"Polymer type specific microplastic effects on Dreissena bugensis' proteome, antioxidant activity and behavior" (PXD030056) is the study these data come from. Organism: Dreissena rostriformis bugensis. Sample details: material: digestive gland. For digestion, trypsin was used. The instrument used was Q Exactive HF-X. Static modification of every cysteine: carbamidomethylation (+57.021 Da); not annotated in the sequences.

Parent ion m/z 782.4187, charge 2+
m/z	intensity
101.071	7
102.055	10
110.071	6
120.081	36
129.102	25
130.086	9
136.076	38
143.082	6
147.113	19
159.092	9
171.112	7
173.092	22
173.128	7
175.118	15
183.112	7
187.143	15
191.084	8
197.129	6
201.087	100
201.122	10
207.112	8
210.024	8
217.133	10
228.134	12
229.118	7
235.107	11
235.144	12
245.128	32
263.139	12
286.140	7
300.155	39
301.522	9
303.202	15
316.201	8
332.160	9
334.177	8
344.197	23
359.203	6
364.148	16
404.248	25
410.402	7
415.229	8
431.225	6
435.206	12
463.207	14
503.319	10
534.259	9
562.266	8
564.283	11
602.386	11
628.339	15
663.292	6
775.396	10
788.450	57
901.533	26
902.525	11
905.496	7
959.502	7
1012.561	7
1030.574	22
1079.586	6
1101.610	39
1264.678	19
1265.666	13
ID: AEVYAELGEVVTGVK, 0.99
Modifications: none; Share of listed intensity explained: 63%; Protein match: Ketimine reductase mu-crystallin (DPMN_041283, A0A9D4CWM6); Observed mass: 1562.823 Da
Ions assigned: immonium E at 102.055 | y1-H2O at 129.102 | y1-NH3 at 130.086 | immonium Y at 136.076 | y1 at 147.113 | LG internal at 171.112 | a2 at 173.092 | VT-CO internal at 173.128 | VT-H2O internal at 183.112 | b2 at 201.087 | VT internal at 201.122 | YA-CO internal at 207.112 | EV internal at 229.118 | YA internal at 235.107 | VY-CO internal at 235.144 | VY internal at 263.139 | GEV internal at 286.140 | b3 at 300.155 | y3 at 303.202 | VYA internal at 334.177 | YAE internal at 364.148 | y4 at 404.248 | y5 at 503.319 | b5 at 534.259 | y6 at 602.386 | b6 at 663.292 | y8 at 788.450 | y9 at 901.533 | y10-H2O at 1012.561 | y10 at 1030.574 | y11 at 1101.610 | y12 at 1264.678